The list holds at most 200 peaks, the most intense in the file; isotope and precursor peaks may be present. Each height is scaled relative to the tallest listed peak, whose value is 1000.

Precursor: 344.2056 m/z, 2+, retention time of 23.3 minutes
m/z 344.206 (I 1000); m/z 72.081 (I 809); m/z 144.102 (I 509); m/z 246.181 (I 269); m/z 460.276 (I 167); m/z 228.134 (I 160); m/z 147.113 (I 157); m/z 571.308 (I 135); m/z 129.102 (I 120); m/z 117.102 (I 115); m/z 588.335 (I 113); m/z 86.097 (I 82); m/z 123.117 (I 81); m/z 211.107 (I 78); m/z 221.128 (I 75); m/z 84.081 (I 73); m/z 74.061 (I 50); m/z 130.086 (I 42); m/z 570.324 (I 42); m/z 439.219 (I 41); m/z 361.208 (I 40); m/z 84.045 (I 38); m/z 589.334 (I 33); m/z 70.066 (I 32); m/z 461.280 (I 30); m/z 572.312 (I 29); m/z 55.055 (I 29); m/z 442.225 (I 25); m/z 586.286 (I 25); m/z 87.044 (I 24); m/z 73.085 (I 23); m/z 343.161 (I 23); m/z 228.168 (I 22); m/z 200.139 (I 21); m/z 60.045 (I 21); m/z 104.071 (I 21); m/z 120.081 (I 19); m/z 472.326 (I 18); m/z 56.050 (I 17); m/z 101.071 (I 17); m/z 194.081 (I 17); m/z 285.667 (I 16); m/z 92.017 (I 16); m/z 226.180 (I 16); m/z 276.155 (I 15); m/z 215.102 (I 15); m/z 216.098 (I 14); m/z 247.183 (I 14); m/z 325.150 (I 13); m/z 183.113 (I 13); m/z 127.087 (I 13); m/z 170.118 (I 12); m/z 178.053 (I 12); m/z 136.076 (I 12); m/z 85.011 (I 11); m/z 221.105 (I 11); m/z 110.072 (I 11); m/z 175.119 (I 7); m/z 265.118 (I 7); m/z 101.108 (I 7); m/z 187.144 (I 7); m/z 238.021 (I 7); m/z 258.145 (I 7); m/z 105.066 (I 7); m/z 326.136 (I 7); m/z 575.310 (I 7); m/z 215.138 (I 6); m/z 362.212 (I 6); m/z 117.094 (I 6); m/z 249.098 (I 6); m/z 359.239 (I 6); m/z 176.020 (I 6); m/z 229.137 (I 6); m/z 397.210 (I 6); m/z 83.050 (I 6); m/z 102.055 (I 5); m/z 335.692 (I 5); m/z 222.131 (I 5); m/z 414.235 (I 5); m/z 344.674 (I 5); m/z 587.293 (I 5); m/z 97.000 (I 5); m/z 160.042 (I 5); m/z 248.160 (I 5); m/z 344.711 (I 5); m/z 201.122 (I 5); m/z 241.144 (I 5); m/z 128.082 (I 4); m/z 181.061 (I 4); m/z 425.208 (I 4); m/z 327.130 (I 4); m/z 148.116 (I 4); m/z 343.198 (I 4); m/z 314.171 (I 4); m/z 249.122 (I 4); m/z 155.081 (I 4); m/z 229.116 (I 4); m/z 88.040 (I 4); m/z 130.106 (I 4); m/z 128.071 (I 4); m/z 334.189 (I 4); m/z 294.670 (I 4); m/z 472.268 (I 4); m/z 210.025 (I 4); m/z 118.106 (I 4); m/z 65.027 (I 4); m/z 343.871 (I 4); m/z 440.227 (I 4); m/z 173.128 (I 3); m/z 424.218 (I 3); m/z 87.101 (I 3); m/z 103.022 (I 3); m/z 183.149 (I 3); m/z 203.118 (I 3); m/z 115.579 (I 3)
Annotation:
| m/z | ion |
|---|---|
| 344.206 | precursor^2 |
| 72.081 | imm V |
| 246.181 | y2 |
| 147.113 | y1 |
| 129.102 | y1-18 |
| 86.097 | imm L/I |
| 84.081 | imm K-17 |
| 130.086 | y1-17 |
| 70.066 | imm P |
| 442.225 | b5 |
| 73.085 | imm V 13C |
| 60.045 | a1 |
| 247.183 | y2 13C |
| 183.113 | b2-18 |
| 101.108 | imm K |
| 258.145 | b3 |
| 335.692 | precursor-17^2 |
| 414.235 | a5 |
| 344.711 | precursor^2 13C |
| 201.122 | b2 |
| 148.116 | y1 13C |
| 130.106 | y1-18 13C |
| 173.128 | a2 |
| 424.218 | b5-18 |
| 87.101 | imm L/I 13C |
Proposed sequence: SIGSPVK (low, 60%); or something unlisted (low, 40%)
Measured neutral mass: 686.397 Da

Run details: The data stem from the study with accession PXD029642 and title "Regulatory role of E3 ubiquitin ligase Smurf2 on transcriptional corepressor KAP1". In terms of species, the sample is from Homo sapiens. Sample conditions: strain: HEK293T; material: cells; genotype: FLAG-KAP1 overexpression. The digestion used trypsin. Fragmentation was carried out by HCD, with Q Exactive as the instrument.